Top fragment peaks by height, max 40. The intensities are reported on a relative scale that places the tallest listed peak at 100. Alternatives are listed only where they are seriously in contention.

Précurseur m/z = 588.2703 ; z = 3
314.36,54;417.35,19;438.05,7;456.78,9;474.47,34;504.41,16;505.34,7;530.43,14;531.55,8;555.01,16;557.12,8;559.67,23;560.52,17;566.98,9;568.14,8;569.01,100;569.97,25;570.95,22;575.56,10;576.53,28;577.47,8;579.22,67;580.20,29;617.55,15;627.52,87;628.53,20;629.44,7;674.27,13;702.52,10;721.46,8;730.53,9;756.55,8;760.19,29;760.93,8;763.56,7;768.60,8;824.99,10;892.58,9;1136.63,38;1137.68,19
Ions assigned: 314.36 -> y5²⁺ | 417.35 -> y3 | 438.05 -> b7-H2O²⁺ | 504.41 -> b8²⁺ | 530.43 -> y4 | 555.01 -> y13³⁺ | 569.01 -> b9²⁺ | 617.55 -> b10²⁺ | 627.52 -> y5 | 628.53 -> y5 isotope | 674.27 -> b11²⁺ | 721.46 -> b12-H2O²⁺ | 730.53 -> b12²⁺ | 756.55 -> y6 | 763.56 -> b6 | 892.58 -> b7 | 1136.63 -> b9 | 1137.68 -> b9 isotope
Hits:
* TYHM[Oxidation]VDEDEPILER [99%]
Modified residues: oxidation on M4
Chemical formula: C75H115N19O28S
Backbone bonds with an ion: 8 of 13
Residues the ladder does not order: Y2-D6, E13-R14

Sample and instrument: The sample under study is from Selaginella moellendorffii. Protease for the digest: trypsin. The instrument in this experiment was Orbitrap Fusion Lumos. Low-resolution MS/MS; allow 0.5 m/z on fragment masses.